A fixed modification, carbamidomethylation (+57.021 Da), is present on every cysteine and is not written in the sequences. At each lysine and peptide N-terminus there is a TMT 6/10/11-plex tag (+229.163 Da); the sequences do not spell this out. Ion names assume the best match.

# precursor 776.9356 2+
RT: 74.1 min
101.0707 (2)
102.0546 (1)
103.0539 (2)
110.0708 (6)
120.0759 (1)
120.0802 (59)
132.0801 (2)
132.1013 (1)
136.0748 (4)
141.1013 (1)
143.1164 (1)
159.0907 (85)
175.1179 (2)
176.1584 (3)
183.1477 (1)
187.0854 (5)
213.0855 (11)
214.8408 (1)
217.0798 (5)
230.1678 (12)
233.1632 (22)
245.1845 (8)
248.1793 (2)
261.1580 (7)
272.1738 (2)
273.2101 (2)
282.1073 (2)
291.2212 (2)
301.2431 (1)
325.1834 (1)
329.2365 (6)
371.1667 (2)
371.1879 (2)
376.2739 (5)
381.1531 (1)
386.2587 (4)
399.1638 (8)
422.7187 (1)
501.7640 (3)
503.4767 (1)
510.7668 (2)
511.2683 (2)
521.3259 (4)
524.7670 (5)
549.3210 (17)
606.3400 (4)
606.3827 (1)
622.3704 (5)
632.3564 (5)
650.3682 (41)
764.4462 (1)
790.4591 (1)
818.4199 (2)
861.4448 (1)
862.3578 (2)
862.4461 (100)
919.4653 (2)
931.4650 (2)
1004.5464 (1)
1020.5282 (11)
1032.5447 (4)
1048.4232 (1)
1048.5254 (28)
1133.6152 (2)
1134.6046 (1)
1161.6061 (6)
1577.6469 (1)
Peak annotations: 132.1013 = y1 +L, 245.1845 = y2 +L, 1004.5464 = y8, 329.2365 = b1 +V, 386.2587 = b2 +G, 549.3210 = b3 +Y, 650.3682 = b4 +T, 862.4461 = b6 +PD, 1048.5254 = b7 +W, 1161.6061 = b8 +I, 632.3564 = b4-H2O, 301.2431 = a1, 521.3259 = a3, 622.3704 = a4, 1020.5282 = a7, 1133.6152 = a8, 213.0855 = internal PD, 233.1632 = internal IF-CO, 261.1580 = internal IF, 399.1638 = internal PDW, 120.0802 = immonium F, 136.0748 = immonium Y, 159.0907 = immonium W, 230.1678 = tag ion
Proposed peptide: VGYTPDWIFLL
Reliability: 99%
Also possible: n/a
Modified residues: only the fixed ones | Monoisotopic mass: 1551.8540 Da | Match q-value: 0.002 | Specificity: one end was not made by the enzyme | Residues whose order the peaks leave open: P5-D6

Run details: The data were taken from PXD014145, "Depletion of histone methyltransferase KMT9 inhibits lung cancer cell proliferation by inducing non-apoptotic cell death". Sample origin: Homo sapiens. Proteins were cut into peptides with trypsin. Fragmentation: HCD; instrument: Q Exactive.